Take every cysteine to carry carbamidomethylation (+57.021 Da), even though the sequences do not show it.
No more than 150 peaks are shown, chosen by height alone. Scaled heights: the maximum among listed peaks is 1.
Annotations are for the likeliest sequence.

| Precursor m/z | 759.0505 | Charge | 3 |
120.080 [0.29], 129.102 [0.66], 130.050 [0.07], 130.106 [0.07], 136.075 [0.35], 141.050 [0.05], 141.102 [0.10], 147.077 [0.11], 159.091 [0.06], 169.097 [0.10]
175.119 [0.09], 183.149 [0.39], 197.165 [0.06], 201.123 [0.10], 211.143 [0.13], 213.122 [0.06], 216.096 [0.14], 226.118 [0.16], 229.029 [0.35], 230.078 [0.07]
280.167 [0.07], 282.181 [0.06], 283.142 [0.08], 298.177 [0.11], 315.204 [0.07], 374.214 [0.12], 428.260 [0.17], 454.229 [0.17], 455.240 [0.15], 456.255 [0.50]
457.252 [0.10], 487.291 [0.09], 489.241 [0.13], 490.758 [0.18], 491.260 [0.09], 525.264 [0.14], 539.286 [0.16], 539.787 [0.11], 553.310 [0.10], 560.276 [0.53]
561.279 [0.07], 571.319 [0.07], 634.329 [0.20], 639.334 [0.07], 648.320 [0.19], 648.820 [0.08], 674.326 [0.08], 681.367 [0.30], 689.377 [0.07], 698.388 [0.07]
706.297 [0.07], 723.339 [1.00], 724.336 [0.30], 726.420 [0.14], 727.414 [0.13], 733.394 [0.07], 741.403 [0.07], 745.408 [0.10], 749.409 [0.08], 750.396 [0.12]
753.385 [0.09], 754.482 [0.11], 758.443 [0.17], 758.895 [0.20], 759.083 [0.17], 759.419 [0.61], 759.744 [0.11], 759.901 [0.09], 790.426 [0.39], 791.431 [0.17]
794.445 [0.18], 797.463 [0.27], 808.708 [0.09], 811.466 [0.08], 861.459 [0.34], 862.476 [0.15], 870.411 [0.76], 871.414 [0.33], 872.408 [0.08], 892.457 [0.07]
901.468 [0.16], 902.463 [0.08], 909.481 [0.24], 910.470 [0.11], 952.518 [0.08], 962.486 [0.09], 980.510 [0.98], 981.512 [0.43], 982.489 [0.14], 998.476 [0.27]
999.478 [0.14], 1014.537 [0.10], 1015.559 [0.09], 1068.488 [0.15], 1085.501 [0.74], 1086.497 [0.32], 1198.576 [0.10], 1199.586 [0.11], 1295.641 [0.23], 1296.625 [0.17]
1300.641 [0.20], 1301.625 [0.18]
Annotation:
| m/z | ion |
|---|---|
| 723.339 | y6 |
| 980.510 | b10 |
| 870.411 | y7 |
| 1085.501 | y9 |
| 560.276 | y5 |
| 456.255 | b5 |
| 981.512 | b10+i |
| 183.149 | internal PI-28 |
| 136.075 | Imm-Y |
| 871.414 | y7+i |
| 1086.497 | y9+i |
| 681.367 | b7 |
| 724.336 | y6+i |
| 120.080 | Imm-F |
| 998.476 | y8 |
| 909.481 | b9 |
| 1295.641 | y11 |
| 648.320 | y11(2+) |
| 490.758 | b10(2+) |
| 794.445 | b8 |
| 428.260 | a5 |
| 454.229 | internal PQLD |
| 226.118 | b3-17 |
| 539.286 | b11(2+) |
| 455.240 | b9(2+) |
| 1068.488 | y9-17 |
| 999.478 | y8+i |
| 216.096 | internal SQ |
| 525.264 | internal PQLDA |
| 489.241 | y4 |
| 211.143 | internal PI |
| 374.214 | y3 |
| 1199.586 | y10+i |
| 147.077 | y1 |
| 298.177 | internal PIS |
| 910.470 | y16(2+) |
| 539.787 | b11(2+)+i |
| 201.123 | internal IS |
| 169.097 | b2-17 |
| 1198.576 | y10 |
| 553.310 | b6 |
| 753.385 | precursor-17(3+) |
| 491.260 | b10(2+)+i |
| 962.486 | b10-18 |
| 952.518 | a10 |
| 648.820 | y11(2+)+i |
| 892.457 | b9-17 |
| 280.167 | internal PIS-18 |
| 639.334 | b13(2+) |
| 561.279 | y5+i |
| 130.050 | y1-17 |
| 282.181 | internal API |
Ranked matches:
* KGGNVPQLDAPISQFYADRAQ, high
Modifications: none
Molecular formula: C100H155N29O32
Share of listed intensity explained: 62%
Backbone bonds with an ion: 15 of 20
Neutral mass: 2274.130 Da
Likely co-fragmented peptide: KVIESTQDLGNDLAGVM(ox)ALQR (3+), giving y1 175.119, y5 634.329, y7 790.426, y8 861.459, b9 1014.537, b12 1300.641

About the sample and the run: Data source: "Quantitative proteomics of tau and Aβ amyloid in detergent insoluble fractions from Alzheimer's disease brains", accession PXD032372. The sample was obtained from Homo sapiens. Sample details: material: frontal cortex; clinical group: Alzheimer's disease. Cleaved with Lys-N. Acquired on Orbitrap Eclipse with HCD.